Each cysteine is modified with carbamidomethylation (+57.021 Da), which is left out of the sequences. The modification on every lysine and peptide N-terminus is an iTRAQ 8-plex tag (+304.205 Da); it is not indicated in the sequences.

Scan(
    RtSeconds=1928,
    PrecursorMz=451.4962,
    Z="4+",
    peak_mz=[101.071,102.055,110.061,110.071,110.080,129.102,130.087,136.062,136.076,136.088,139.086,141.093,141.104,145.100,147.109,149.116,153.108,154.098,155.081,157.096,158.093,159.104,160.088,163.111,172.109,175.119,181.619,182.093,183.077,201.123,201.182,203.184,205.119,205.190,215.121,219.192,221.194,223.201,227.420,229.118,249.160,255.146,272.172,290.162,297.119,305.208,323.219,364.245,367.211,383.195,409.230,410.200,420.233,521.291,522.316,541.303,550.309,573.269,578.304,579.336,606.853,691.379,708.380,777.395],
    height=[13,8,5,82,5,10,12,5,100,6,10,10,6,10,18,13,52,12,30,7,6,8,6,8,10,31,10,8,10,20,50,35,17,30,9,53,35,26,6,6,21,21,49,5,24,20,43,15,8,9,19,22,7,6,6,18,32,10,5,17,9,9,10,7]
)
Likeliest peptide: QADLYISEGLHPR
Est. probability: 99%
Elemental formula: C73[13C]7H127N22[15N]O24
Monoisotopic mass: 1801.9630 Da
Mass error: -4.0 ppm
Share of listed intensity explained: 32%
Bond coverage: 6 of 12
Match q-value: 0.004
Precursor neutral mass: 1801.956 Da
Assignments: 136.08 immonium Y, 110.07 immonium H, 272.17 y2, 175.12 y1, 255.15 y2-NH3, 409.23 y3, 205.12 y3²⁺, 579.34 y5, 101.07 immonium Q, 708.38 y6, 102.06 immonium E, 777.40 y7-H2O, 522.32 y4, 158.09 y1-NH3

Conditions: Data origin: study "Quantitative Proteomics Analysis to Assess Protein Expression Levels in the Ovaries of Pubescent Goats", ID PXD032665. Sample: Capra hircus. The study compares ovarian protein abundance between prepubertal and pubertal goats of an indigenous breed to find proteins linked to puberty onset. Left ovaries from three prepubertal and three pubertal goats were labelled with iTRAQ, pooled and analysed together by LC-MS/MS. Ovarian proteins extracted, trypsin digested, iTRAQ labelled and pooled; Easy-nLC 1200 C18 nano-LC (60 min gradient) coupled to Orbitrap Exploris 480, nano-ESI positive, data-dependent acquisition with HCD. Sample details: strain: Anhui white goat; material: ovary; itraq mix: prepubertal and pubertal ovaries. The protein sample was treated with trypsin for digestion.